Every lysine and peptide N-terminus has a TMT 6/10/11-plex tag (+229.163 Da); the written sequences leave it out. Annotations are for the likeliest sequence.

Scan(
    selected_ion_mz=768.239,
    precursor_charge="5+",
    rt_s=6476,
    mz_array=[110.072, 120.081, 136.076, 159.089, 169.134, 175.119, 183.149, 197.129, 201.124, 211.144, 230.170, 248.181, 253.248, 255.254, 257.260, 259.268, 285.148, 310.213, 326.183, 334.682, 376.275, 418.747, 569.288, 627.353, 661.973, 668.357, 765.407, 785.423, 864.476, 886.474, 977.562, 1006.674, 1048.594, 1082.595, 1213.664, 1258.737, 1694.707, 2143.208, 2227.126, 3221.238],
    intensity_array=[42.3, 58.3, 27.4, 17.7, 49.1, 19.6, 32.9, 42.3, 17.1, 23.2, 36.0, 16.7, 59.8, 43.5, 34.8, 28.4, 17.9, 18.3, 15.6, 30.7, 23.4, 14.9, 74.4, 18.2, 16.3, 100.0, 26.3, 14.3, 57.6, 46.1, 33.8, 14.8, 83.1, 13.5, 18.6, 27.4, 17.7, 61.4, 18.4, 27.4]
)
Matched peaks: {"y1 +R": 175.119, "y6": 627.353, "y8 +GT": 785.423, "y9 +T": 886.474, "y11 +PV": 1082.595, "b3 +DSH": 569.288, "b3^2": 285.148, "b4 +V": 668.357, "b4^2": 334.682, "b5 +P": 765.407, "b6 +V": 864.476, "b7 +L": 977.562, "b8 +A": 1048.594, "b10 +PL": 1258.737, "y3-NH3": 326.183, "VP-CO internal": 169.134, "PL-CO internal": 183.149, "VP internal": 197.129, "VT internal": 201.124, "PL internal": 211.144, "PVL internal": 310.213, "imm. H": 110.072, "imm. F": 120.081, "cleaved tag": 230.170}
Possible peptides:
* DSHVPVLAPLPIGFAVFMVHLATIPVTGTGINPAR (0.90)
PTMs: only the fixed ones; Chemical formula: C176[13C]4H287N44[15N]O45S; Calculated monoisotopic mass: 3836.1378 Da; Bonds covered: 12 of 34; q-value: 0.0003

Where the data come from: The material is from Lathyrus oleraceus subsp. oleraceus. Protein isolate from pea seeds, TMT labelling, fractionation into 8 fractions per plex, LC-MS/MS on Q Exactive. The sample: material: seed protein isolate. Digested with trypsin. These spectra were measured on Q Exactive.